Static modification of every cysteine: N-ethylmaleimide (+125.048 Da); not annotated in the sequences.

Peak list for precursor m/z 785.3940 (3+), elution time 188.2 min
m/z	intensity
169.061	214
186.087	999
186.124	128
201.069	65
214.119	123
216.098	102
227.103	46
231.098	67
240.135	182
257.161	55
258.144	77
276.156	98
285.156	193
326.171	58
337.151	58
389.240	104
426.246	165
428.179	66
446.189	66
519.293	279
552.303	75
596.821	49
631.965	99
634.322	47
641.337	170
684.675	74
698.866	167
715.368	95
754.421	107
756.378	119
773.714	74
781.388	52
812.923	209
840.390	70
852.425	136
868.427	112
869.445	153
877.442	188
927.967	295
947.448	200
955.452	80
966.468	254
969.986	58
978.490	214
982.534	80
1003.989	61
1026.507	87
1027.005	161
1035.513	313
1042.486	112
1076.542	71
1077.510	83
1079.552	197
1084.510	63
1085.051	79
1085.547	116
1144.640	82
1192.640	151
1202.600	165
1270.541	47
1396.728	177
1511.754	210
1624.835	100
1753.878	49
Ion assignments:
m/z 276.16: y(2) +EK
m/z 389.24: y(3) +L
m/z 552.30: y(4) +Y
m/z 715.37: y(5) +Y
m/z 852.43: y(6) +H
m/z 966.47: y(7) +N
m/z 1079.55: y(8) +I
m/z 1192.64: y(9) +L
m/z 596.82: y(9)++
m/z 1396.73: y(11) +GF
m/z 698.87: y(11)++
m/z 1511.75: y(12) +D
m/z 756.38: y(12)++
m/z 1624.84: y(13) +I
m/z 812.92: y(13)++
m/z 1753.88: y(14) +E
m/z 877.44: y(14)++
m/z 927.97: y(15)++ +T
m/z 978.49: y(16)++ +T
m/z 1035.51: y(17)++ +N
m/z 1085.05: y(18)++ +V
m/z 186.09: b(2) +AN
m/z 285.16: b(3) +V
m/z 258.14: y(2)-H2O
m/z 969.99: y(16)-NH3++
m/z 1026.51: y(17)-H2O++
m/z 1027.01: y(17)-NH3++
m/z 1076.54: y(18)-NH3++
m/z 169.06: b(2)-NH3
m/z 257.16: a(3)
m/z 214.12: int NV
m/z 216.10: int NT
m/z 231.10: int TE
m/z 446.19: int NTTE
m/z 1085.55: y(18)++ isotope
Rank 1: ANVNTTEIDGFLINHYYLEK, probability 99%
Modifications: none; Chemical formula: C107H160N26O34; Theoretical neutral mass: 2353.1590 Da; Cleavages seen: 16 of 19; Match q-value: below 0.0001; Precursor neutral mass: 2353.160 Da
Probable second peptide in the scan: GKPEVTCPFCSSSFDPQFK, 3+, precursor 785.35. Ions: b(2) 186.12, y(4) 519.29, y(5) 634.32, y(6) 781.39, b(7) 840.39, y(8) 955.45, y(9) 1042.49, b(9) 1084.51, y(10) 1270.54

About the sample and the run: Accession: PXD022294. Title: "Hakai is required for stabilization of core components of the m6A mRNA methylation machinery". Source species: Drosophila melanogaster. The sample: strain: S2R+; material: cells; genotype: control knockdown (lacZ dsRNA). Protein cleavage by trypsin. Acquisition: HCD on Q Exactive Plus.